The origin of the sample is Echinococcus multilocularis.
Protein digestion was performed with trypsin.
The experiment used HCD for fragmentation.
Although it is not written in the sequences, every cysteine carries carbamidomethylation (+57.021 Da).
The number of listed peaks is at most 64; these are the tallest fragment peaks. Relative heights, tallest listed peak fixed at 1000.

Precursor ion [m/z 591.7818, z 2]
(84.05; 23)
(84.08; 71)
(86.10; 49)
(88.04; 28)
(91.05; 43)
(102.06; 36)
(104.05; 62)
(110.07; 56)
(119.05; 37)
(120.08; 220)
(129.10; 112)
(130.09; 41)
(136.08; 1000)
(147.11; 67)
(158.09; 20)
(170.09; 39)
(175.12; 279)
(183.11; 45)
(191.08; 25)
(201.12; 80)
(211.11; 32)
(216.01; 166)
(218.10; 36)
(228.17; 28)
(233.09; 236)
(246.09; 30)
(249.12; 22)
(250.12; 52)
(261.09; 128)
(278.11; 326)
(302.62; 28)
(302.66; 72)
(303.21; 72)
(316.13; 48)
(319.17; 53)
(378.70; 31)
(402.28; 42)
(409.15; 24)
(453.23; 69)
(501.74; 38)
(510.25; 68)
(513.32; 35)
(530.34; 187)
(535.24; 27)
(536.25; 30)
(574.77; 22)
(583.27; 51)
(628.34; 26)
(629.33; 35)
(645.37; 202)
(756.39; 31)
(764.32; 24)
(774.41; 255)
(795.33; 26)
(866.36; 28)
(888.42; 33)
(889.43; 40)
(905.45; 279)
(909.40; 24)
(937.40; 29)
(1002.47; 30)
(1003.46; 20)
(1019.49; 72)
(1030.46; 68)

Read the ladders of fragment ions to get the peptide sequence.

At charge 2+, a precursor m/z of 591.7818 gives a neutral mass of 1181.549 Da.

Start at 19.018 (water plus a proton) and follow the y series from the C-terminus:
y1 175.12: +156.10 = R
y2 303.21: +128.09 = K
y3 402.28: +99.07 = V
y4 530.34: +128.06 = Q
y5 645.37: +115.03 = D
y6 774.41: +129.04 = E
y7 905.45: +131.04 = M
y8 1019.49: +114.04 = N
Beyond the last y ion, up to the whole peptide (MH+): 163.07 = Y

Here is the b series, read from the N-terminus and starting from a proton (1.007):
b2 278.11: +277.10 = tentatively N + Y, order unknown
b3 409.15: +131.04 = M

The sequence assigned to this spectrum is YNMEDQVKR, and its computed mass is 1181.550 Da.

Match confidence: very high, 99%
Peak identities:
| m/z | ion |
|---|---|
| 136.08 | Imm-Y |
| 278.11 | b(2)+ |
| 175.12 | y(1)+ |
| 905.45 | y(7)+ |
| 774.41 | y(6)+ |
| 645.37 | y(5)+ |
| 530.34 | y(4)+ |
| 261.09 | b(2)-NH3+ |
| 1019.49 | y(8)+ |
| 303.21 | y(2)+ |
| 84.08 | Imm-K-NH3 |
| 453.23 | y(7)++ |
| 510.25 | y(8)++ |
| 104.05 | Imm-M |
| 250.12 | a(2)+ |
| 583.27 | precursor-NH3++ |
| 402.28 | y(3)+ |
| 501.74 | y(8)-NH3++ |
| 102.06 | Imm-E |
| 218.10 | NM-CO internal |
| 513.32 | y(4)-NH3+ |
| 888.42 | y(7)-NH3+ |
| 756.39 | y(6)-H2O+ |
| 378.70 | y(6)-H2O++ |
| 246.09 | NM internal |
| 1002.47 | y(8)-NH3+ |
| 88.04 | Imm-D |
| 228.17 | VK internal |
| 628.34 | y(5)-NH3+ |
| 409.15 | b(3)+ |
| 84.05 | Imm-E-H2O |
| 158.09 | y(1)-NH3+ |